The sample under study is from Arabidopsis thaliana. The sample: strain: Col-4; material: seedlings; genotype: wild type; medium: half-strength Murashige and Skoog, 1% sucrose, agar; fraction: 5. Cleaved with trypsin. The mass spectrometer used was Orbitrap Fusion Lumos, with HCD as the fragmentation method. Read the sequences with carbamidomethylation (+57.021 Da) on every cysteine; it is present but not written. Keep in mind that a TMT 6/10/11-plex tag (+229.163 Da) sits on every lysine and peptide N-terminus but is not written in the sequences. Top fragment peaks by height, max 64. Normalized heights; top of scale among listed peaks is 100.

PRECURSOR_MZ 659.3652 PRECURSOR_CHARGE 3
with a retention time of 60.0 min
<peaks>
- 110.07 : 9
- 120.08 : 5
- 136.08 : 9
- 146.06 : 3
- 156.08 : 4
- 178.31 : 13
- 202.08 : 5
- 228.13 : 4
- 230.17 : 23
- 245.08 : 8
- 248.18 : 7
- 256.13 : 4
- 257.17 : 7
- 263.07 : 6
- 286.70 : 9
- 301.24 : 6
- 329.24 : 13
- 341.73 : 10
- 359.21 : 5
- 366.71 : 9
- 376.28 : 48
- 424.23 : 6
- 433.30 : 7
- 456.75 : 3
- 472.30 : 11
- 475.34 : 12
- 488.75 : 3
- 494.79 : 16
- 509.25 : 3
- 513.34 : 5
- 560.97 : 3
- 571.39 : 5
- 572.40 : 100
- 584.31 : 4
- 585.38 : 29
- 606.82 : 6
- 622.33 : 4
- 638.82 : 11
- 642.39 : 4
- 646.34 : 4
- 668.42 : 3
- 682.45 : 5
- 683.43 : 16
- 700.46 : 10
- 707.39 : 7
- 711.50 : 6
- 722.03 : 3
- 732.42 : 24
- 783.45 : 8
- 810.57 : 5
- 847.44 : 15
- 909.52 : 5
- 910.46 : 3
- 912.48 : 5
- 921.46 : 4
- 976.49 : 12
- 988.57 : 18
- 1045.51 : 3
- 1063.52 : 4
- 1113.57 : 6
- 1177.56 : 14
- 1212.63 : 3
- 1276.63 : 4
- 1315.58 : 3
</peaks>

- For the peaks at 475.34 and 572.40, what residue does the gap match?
  That is a gap of 97.06, so it matches proline (P) (residue mass 97.05).

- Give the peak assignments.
  y1 at 376.28; y2 at 475.34; y3 at 572.40; y3++ at 286.70; y4 at 700.46; b1 at 359.21; b2 at 472.30; b3 at 585.38; b4 at 732.42; b5 at 847.44; b6 at 976.49; b7 at 1063.52; b8 at 1177.56; b9 at 1276.63; y4-H2O at 682.45; y4-NH3 at 683.43; b4-CH4SO at 668.42; b5-CH4SO at 783.45; b6-CH4SO at 912.48; b7-H2O at 1045.51; b8-CH4SO at 1113.57; b9-CH4SO at 1212.63; internal SN at 202.08; internal VQ at 228.13; internal DE at 245.08; internal M(ox)D at 263.07; intact tag at 230.17

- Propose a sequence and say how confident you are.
  EILM(ox)DESNVQPVK - 99%

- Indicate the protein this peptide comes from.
  Serine/threonine-protein phosphatase PP2A-3 catalytic subunit (PP2A3, Q07100), residues 41 to 53; the same sequence is also encoded elsewhere (other genes: 3).

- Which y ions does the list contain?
  y1, y2, y3 and y4.